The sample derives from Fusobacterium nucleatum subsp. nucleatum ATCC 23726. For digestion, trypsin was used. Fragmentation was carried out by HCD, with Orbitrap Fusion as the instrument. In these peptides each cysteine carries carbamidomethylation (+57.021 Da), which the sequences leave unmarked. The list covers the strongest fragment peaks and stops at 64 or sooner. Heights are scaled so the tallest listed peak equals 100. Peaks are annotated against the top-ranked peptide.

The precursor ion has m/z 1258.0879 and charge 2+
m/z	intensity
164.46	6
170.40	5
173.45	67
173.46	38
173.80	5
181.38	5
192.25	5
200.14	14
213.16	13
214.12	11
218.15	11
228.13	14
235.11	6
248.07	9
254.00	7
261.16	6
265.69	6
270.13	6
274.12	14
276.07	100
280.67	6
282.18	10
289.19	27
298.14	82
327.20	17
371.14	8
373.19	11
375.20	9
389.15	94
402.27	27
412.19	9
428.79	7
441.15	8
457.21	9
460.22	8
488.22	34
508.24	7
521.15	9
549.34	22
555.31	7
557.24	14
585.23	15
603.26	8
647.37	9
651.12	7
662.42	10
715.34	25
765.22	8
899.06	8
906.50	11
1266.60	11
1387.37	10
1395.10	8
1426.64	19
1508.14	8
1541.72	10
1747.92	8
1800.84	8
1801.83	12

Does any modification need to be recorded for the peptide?
No modification to report.

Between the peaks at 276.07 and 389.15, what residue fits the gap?
The residue matching the gap of 113.08 is leucine or isoleucine (L/I), residue mass 113.08.

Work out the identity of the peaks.
y2+ +AK 218.15, y3+ +A 289.19, y4+ +L 402.27, y5+ +F 549.34, y6+ +L 662.42, y8+ +ED 906.50, y11+ +MND 1266.60, y12+ +C 1426.64, y16+ 1800.84, b2+ +DC 276.07, b3+ +L 389.15, b4+ +V 488.22, b6+ +NI 715.34, y2-H2O+ 200.14, b3-H2O+ 371.14, b5-NH3+ 585.23, a2+ 248.07, a4+ 460.22, int. LV 213.16, int. VN 214.12, int. NI 228.13, int. FL 261.16, int. CL 274.12, int. LVN 327.20, int. CLV 373.19, int. IGGF 375.20, int. CMND 521.15, y16+ 13C 1801.83

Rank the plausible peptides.
DCLVNIGGFLCMNDEDLFLAAK
Est. probability: 99%
Next best: none in contention